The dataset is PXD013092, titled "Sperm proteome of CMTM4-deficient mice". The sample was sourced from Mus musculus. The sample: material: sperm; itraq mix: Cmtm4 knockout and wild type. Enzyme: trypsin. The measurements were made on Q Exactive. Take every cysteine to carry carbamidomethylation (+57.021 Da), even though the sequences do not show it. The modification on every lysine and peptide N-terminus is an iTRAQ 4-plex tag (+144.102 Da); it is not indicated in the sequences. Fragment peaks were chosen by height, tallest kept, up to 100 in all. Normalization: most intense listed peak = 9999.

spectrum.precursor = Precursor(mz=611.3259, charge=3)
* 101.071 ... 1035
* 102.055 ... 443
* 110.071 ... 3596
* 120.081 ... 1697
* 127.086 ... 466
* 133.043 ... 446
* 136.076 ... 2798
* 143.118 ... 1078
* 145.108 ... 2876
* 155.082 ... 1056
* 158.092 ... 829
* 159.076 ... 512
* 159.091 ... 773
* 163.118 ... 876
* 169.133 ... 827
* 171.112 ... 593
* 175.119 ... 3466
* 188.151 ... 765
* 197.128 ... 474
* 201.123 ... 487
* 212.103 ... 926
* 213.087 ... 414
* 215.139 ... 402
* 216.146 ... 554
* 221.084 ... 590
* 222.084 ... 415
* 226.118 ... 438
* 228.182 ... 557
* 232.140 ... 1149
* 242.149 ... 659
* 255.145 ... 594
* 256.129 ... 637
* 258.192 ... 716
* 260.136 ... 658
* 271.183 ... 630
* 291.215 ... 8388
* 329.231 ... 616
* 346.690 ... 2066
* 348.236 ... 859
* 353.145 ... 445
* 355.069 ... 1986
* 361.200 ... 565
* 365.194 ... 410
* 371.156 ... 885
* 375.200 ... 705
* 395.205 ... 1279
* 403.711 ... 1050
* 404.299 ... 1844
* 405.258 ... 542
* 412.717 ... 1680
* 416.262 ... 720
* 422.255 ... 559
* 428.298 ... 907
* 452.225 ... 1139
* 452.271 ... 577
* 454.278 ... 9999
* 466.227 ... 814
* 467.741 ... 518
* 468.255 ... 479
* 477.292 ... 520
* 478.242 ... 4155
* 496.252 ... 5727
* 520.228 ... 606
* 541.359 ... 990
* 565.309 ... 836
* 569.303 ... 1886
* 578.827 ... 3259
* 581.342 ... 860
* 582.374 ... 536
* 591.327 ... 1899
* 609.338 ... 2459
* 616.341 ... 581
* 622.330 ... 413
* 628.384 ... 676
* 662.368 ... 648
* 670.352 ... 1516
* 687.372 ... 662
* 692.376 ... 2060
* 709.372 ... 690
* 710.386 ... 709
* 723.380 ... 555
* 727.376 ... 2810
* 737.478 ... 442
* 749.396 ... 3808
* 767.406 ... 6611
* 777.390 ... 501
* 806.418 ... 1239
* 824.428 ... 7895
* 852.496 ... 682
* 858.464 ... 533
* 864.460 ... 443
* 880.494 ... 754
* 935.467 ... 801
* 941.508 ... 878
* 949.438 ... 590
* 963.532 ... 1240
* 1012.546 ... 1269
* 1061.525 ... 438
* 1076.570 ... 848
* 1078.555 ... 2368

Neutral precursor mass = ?
It is 1830.956 Da, since (m/z − 1.00728) × 3 gives that value.

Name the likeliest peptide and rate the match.
* SYTITGLQPGTDYK: 99%

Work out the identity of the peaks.
  101.07 immonium Q
  127.09 int PG-CO
  136.08 immonium Y
  143.12 int GL-CO
  145.11 whole tag
  155.08 int PG
  159.08 int TG
  171.11 int GL
  197.13 int TI-H2O
  215.14 int TI
  226.12 int QP
  232.14 b1
  242.15 int LQ
  256.13 int PGT
  291.22 y1
  371.16 int PGTD
  395.21 b2
  403.71 y6-H2O(2+)
  412.72 y6(2+)
  454.28 y2
  467.74 y7-H2O(2+)
  468.26 a3
  478.24 b3-H2O
  496.25 b3
  569.30 y3
  581.34 a4
  591.33 b4-H2O
  609.34 b4
  670.35 y4
  692.38 b5-H2O
  710.39 b5
  727.38 y5
  749.40 b6-H2O
  767.41 b6
  806.42 y6-H2O
  824.43 y6
  852.50 a7
  880.49 b7
  935.47 y7-NH3

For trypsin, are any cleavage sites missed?
Count: 0.